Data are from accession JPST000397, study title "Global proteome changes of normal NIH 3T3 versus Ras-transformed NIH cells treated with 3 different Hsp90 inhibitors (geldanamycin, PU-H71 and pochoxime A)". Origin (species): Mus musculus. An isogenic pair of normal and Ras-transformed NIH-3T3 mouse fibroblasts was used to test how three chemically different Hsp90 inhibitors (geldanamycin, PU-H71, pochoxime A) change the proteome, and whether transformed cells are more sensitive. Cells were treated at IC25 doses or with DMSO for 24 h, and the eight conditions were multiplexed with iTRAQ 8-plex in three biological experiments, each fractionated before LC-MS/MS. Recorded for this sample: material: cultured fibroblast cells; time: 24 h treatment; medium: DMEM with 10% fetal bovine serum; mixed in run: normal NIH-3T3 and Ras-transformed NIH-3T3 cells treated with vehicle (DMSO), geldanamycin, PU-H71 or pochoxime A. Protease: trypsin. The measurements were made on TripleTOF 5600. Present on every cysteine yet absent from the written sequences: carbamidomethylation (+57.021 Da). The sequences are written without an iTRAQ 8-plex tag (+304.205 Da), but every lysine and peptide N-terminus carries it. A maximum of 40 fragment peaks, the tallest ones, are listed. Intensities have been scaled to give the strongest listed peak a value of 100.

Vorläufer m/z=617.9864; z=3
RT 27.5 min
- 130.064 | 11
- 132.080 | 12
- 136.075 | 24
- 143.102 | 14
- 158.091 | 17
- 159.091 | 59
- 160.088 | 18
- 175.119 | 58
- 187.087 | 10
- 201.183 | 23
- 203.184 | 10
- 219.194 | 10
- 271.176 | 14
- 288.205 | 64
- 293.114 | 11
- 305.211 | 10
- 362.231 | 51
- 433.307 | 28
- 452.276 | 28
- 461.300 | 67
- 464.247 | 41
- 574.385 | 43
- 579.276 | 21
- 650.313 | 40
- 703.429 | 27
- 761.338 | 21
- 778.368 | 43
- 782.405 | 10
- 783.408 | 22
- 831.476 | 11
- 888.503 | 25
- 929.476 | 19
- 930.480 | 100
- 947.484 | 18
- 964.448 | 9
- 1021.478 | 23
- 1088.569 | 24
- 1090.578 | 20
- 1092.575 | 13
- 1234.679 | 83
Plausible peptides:
* GVLEQGWQADSTTR, 0.99
Elemental formula: C72[13C]7H126N23[15N]O27
Calculated mass: 1850.9429 Da
Precursor mass error: -3.0 ppm
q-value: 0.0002
Source protein: COP9 signalosome complex subunit 8 (Cops8, Q8VBV7)
Position in protein: 147-160
Measured neutral mass: 1850.937 Da
Marked peaks: 461.300 is b_2 | 159.091 is immonium W | 175.119 is y_1 | 362.231 is b_1 | 574.385 is b_3 | 778.368 is y_7 | 464.247 is y_4 | 650.313 is y_6 | 433.307 is a_2 | 703.429 is b_4 | 888.503 is b_6 | 1021.478 is y_9 | 579.276 is y_5 | 761.338 is y_7-NH3 | 158.091 is y_1-NH3 | 831.476 is b_5 | 305.211 is intact tag | 964.448 is y_8